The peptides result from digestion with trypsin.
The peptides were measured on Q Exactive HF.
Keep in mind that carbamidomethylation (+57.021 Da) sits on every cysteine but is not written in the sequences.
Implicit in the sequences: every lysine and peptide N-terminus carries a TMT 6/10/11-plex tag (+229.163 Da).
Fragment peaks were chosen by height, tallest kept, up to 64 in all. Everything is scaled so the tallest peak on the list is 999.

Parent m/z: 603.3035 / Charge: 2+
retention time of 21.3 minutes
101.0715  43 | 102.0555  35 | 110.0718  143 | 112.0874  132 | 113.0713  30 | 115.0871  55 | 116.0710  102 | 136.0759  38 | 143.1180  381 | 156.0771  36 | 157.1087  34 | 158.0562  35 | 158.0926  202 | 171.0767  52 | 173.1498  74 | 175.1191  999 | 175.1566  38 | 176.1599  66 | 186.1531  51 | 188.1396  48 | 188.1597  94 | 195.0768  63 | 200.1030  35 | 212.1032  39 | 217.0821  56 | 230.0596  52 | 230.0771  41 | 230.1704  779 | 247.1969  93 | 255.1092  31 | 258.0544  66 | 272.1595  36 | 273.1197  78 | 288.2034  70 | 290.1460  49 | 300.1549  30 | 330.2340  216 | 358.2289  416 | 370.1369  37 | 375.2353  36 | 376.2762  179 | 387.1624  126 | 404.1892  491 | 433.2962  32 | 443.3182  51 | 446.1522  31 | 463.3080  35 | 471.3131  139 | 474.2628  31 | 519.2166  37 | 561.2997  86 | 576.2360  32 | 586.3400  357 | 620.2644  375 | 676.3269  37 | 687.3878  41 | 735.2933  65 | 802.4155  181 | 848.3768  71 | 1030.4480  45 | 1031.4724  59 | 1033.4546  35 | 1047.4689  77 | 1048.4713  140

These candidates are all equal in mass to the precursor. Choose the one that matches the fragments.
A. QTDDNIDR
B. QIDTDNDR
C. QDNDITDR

B; QIDTDNDR.

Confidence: 99%
Annotated peaks:
y1: 175.12
cleaved tag: 230.17
y3: 404.19
b1: 358.23
y5: 620.26
b3: 586.34
a1: 330.23
y1-NH3: 158.09
b5: 802.42
b2: 471.31
imm R-NH3: 112.09
y3-NH3: 387.16
y2-NH3: 273.12
y7: 848.38
y6: 735.29
int DT: 217.08
a2: 443.32
y2: 290.15
imm Q: 101.07
int DN: 230.08
b4: 687.39
y4: 519.22
y1-H2O: 157.11
int DTDN: 446.15